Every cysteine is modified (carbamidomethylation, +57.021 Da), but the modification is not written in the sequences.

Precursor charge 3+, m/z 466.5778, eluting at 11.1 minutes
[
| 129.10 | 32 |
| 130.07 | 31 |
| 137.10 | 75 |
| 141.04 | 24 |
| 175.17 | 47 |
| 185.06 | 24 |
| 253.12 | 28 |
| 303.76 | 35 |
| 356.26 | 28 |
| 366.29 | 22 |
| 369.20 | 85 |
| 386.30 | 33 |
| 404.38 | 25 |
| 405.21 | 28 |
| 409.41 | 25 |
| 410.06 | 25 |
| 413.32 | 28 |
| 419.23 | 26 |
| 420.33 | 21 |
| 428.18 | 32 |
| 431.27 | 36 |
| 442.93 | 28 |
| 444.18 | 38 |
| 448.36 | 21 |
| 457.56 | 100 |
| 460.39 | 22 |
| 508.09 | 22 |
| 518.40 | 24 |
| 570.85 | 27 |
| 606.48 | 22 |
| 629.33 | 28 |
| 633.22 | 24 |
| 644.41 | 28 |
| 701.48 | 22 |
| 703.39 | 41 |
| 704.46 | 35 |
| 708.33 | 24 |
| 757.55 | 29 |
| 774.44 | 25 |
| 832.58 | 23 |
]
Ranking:
- K(+8)PSDGSPDTK(+8)PSR(+10) (50%)
Fragment matches: y1 = 185.06; y3 = 369.20; y4²⁺ = 253.12; y5 = 606.48; y5²⁺ = 303.76; y7²⁺ = 410.06; b4-NH3 = 419.23; b8-H2O = 774.44

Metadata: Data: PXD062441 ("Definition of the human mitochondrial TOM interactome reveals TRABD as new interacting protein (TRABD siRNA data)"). In terms of species, the sample is from Homo sapiens. Experimental condition: strain: HEK293 Flp-In T-REx; material: whole cell lysate; medium: SILAC DMEM high glucose with 10% dialyzed FBS; time: 72 h after siRNA transfection; silac mix: TRABD siRNA versus non-targeting siRNA. Proteolytic enzyme: trypsin. MS2 spectra: HCD, acquired on Orbitrap Ascend. Fragment tolerance: 0.5 m/z.